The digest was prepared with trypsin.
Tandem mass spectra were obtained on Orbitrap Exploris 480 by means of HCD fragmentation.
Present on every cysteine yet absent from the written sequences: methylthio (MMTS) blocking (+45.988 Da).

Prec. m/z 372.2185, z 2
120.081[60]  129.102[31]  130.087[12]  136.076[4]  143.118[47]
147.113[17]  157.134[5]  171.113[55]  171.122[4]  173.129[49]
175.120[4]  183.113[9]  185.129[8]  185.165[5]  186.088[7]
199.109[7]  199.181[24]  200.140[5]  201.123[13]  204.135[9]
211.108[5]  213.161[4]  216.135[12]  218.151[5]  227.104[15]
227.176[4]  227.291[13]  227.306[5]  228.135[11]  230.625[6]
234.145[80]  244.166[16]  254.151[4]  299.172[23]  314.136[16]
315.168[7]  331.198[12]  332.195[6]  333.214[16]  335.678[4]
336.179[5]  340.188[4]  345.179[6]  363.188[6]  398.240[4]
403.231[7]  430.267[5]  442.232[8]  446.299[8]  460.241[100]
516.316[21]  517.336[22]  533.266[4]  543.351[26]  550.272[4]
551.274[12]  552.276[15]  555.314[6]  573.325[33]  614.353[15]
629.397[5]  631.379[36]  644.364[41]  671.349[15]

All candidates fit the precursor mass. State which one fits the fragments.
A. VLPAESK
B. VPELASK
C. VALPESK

Option C. The counts of b and y ions that match are 5 for A, 3 for B and 8 for C.

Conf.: firm
Annotated peaks: y1-H2O 129.102; y1-NH3 130.087; a2 143.118; y1 147.113; internal-AL-CO 157.134; b2 171.113; internal-AL 185.129; internal-PE-CO 199.109; y2-H2O 216.135; internal-PE 227.104; y4++ 230.625; y2 234.145; internal-PES 314.136; internal-LPE 340.188; y3-H2O 345.179; y3 363.188; y4-H2O 442.232; y4 460.241; y5-H2O 555.314; y5 573.325; y6 644.364